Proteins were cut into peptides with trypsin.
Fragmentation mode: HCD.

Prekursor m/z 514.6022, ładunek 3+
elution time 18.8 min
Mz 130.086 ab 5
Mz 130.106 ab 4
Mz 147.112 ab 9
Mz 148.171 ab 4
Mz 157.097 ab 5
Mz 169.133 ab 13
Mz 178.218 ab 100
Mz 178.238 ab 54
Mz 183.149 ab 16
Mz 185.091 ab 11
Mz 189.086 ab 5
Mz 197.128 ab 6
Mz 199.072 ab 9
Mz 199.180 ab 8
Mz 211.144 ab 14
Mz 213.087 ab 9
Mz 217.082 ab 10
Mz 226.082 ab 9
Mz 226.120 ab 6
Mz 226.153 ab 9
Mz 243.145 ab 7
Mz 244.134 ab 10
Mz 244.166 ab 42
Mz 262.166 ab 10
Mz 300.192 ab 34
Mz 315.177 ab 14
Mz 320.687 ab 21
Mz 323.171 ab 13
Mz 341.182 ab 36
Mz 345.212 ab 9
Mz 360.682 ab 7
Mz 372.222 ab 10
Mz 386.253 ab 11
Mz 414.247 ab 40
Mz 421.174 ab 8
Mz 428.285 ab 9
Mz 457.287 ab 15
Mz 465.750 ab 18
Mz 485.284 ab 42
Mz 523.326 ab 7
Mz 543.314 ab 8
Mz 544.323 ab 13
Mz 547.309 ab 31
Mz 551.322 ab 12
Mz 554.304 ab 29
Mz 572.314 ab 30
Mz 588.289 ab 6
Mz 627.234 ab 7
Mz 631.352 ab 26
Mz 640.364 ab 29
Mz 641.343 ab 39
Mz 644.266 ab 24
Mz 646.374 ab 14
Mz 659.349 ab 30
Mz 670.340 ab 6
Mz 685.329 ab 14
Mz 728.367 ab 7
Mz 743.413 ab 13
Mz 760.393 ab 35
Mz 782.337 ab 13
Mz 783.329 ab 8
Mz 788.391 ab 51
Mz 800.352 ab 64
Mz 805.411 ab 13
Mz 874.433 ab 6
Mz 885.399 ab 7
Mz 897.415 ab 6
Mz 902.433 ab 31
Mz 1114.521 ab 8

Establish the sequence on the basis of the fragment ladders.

The precursor ion (m/z 514.6022, charge 3+) has a neutral mass of 1540.785 Da.

y-ion series, C-terminus onward, starting at 19.018 (water plus a proton):
y? 300.192: +281.174 = residues left unassigned
y? 428.285: +128.093 = K
y? 543.314: +115.029 = D
y? 640.364: +97.050 = P
How far from the last y ion to MH+? 901.43 = residues left unassigned

Series: b; read from: N-terminus; start: a proton (1.007):
b? 315.177: +314.170 = a gap (could be K + W, in either order)
b? 414.247: +99.070 = V
b? 485.284: +71.037 = A
b? 572.314: +87.030 = S
b? 659.349: +87.035 = S
b? 788.391: +129.042 = E
b? 902.433: +114.042 = N
b? 1114.521: +212.088 = a gap (could be D + P, in either order)

Combined: <gap 314.170>VASSENPDK<gap 281.174>. These steps give only the mass of each gap.

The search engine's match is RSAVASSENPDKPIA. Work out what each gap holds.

314.170 = RSA (calculated 314.170)
281.174 = PIA (calculated 281.174)
Its calculated mass is 1540.785 Da, and the precursor gives 1540.785.

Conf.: 99%
Annotation:
mz,ion
243.145,b5²⁺
300.192,y3
315.177,b3
320.687,y6²⁺
341.182,int(PDK)
386.253,a4
414.247,b4
428.285,y4
457.287,a5
485.284,b5
543.314,y5
544.323,a6
551.322,int(PDKPI)
554.304,b6-H2O
572.314,b6
631.352,a7
640.364,y6
641.343,b7-H2O
659.349,b7
670.340,b13²⁺
760.393,a8
788.391,b8
874.433,a9
885.399,b9-NH3
902.433,b9
1114.521,b11